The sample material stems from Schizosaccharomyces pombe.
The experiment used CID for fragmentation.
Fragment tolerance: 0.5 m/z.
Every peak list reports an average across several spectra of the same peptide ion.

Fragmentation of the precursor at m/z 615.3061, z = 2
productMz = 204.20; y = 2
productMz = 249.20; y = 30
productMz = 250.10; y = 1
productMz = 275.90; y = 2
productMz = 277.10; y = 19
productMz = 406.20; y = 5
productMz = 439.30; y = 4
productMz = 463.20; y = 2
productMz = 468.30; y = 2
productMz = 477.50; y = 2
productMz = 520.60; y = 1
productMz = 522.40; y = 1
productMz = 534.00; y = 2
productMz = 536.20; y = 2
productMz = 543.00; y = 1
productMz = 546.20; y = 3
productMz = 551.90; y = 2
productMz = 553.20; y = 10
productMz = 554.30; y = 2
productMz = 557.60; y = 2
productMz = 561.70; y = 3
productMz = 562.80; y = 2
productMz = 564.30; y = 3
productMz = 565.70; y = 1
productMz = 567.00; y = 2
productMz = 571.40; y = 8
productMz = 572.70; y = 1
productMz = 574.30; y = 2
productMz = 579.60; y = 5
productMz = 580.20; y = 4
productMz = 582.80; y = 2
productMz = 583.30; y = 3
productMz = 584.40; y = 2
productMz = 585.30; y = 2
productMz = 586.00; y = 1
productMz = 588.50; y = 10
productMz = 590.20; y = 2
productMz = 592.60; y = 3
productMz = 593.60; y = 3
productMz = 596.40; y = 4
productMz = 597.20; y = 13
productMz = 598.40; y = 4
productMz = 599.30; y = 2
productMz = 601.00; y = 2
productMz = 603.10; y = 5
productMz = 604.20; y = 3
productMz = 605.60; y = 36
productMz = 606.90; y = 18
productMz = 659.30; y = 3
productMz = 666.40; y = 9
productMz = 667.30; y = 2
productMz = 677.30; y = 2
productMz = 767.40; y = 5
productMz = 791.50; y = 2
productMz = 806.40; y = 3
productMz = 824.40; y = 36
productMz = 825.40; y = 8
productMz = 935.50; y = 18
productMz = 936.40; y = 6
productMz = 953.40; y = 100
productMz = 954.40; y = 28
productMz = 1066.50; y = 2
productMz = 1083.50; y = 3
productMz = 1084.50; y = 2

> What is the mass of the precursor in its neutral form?
First m/z − 1.00728, then × 2: 1228.598 Da.

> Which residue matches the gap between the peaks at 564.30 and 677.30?
Between the peaks lies a gap of 113.00, matching leucine or isoleucine (L/I), for which the residue mass is 113.08.

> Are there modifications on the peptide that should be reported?
No, nothing to report.

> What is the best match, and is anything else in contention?
YIEGTLNYEK (very strong, 99%)

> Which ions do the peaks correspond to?
- a(2), 249.20
- b(2), 277.10
- b(3), 406.20
- y(3), 439.30
- b(5)-H2O, 546.20
- y(4), 553.20
- y(4) isotope, 554.30
- b(5), 564.30
- b(6)-H2O, 659.30
- y(5), 666.40
- y(5) isotope, 667.30
- b(6), 677.30
- y(6), 767.40
- y(7)-H2O, 806.40
- y(7), 824.40
- y(7) isotope, 825.40
- y(8)-H2O, 935.50
- y(8), 953.40
- b(9), 1083.50
- b(9) isotope, 1084.50

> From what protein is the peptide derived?
Signal recognition particle subunit srp68 (srp68, O74436), residues 175 to 184.

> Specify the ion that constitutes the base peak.
The peak at m/z 953.40 is the ion y(8), which here means the last 8 residues (EGTLNYEK), charge 1+.

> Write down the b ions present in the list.
b2, b3, b5, b6 and b9.